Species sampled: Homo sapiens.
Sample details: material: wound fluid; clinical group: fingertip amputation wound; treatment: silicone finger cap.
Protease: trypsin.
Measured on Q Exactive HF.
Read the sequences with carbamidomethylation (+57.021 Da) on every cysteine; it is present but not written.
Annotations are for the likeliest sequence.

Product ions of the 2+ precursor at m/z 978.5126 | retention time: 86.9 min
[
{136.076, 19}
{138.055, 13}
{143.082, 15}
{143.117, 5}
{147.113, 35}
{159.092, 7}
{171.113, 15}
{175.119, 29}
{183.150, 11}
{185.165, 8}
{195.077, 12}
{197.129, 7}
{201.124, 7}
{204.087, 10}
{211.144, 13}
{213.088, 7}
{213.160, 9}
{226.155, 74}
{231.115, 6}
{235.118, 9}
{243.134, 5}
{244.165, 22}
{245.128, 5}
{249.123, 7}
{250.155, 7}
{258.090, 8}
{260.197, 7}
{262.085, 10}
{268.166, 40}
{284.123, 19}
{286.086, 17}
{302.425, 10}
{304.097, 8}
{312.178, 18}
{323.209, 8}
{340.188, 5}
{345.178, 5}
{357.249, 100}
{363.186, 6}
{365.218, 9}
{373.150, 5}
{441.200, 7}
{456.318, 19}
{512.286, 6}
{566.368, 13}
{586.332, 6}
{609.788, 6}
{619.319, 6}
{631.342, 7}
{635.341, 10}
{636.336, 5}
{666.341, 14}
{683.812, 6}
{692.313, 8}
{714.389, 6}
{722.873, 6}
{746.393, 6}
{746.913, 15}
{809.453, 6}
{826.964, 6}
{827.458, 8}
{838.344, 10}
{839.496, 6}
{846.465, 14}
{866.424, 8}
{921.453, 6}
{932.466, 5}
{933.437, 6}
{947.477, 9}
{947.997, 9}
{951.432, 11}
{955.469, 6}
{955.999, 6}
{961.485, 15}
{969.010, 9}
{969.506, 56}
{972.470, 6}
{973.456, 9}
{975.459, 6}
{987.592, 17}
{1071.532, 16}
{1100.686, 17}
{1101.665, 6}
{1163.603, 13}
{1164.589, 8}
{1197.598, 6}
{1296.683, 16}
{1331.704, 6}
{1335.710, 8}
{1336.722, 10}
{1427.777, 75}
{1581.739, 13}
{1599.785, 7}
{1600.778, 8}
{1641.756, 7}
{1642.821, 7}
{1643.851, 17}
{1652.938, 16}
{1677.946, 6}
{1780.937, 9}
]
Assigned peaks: y1 +K = 147.113; y2 +L = 260.197; y3 +P = 357.249; y4 +V = 456.318; y9 = 987.592; y10 +L = 1100.686; y13 +PDD = 1427.777; y13(2+) = 714.389; y15 +PK = 1652.938; y15(2+) = 826.964; b2 +(+42.01)-TC = 304.097; b14 = 1599.785; b2-H2O = 286.086; b7-H2O = 838.344; b8-H2O = 951.432; b12-H2O(2+) = 692.313; a3 = 373.150; p-H2O(2+) = 969.506; PKP internal = 323.209; PDDL internal = 441.200; PFSTVV internal = 631.342; PKPDDL internal = 666.341; b14 isotope = 1600.778
Sequences that fit:
1. (+42.01)-TCPKPDDLPFSTVVPLK - probable, 90%
PTMs: acetylation on the N-terminus; Formula: C89H142N20O27S; Bonds covered: 8 of 16; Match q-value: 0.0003; Protein match: Beta-2-glycoprotein 1 (APOH, P02749); Measured neutral mass: 1955.011 Da; Order not fixed by the main ion series: T1-C2, P3-K4, P5-D7, P9-V13